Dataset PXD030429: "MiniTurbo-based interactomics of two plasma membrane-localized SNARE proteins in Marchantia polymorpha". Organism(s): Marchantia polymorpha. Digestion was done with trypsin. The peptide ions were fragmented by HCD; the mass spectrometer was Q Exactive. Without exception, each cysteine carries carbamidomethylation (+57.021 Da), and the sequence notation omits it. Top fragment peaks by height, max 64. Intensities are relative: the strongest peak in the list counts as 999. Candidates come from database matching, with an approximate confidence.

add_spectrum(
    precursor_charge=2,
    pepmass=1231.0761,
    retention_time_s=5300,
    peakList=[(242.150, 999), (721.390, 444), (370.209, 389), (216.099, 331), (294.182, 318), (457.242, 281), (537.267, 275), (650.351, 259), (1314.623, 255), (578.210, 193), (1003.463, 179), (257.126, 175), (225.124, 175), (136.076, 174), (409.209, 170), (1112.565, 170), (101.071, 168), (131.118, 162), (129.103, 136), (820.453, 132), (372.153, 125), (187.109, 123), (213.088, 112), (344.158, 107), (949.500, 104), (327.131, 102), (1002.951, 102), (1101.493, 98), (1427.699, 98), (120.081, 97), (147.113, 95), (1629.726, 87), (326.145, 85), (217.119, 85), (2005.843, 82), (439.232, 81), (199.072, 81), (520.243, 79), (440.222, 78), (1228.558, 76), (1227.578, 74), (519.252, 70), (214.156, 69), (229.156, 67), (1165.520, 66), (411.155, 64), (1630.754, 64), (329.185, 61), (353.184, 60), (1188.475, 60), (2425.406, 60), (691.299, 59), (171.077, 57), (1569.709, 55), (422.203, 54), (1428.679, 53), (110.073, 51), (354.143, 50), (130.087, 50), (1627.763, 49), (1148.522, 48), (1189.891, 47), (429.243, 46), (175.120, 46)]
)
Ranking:
- IQQSPDYSDISDYEVALQDFK 99%
Calculated mass: 2460.1333 Da
Intensity explained: 75%
Cleavages seen: 14 of 20
Neutral mass: 2460.138 Da
Interpreted peaks:
147.113  y1
294.182  y2
409.209  y3
537.267  y4
650.351  y5
721.390  y6
820.453  y7
949.500  y8
1112.565  y9
1314.623  y11
1427.699  y12
1002.951  y17(2+)
242.150  b2
370.209  b3
457.242  b4
129.103  y1-H2O
130.087  y1-NH3
519.252  y4-H2O
520.243  y4-NH3
1101.493  y19-H2O(2+)
1165.520  y20-H2O(2+)
225.124  b2-NH3
353.184  b3-NH3
439.232  b4-H2O
214.156  a2
429.243  a4
213.088  int(PD)
216.099  int(QS)
257.126  int(QQ)
326.145  int(QQS-H2O)
344.158  int(QQS)
578.210  int(PDYSD)
101.071  immonium Q
120.081  immonium F
136.076  immonium Y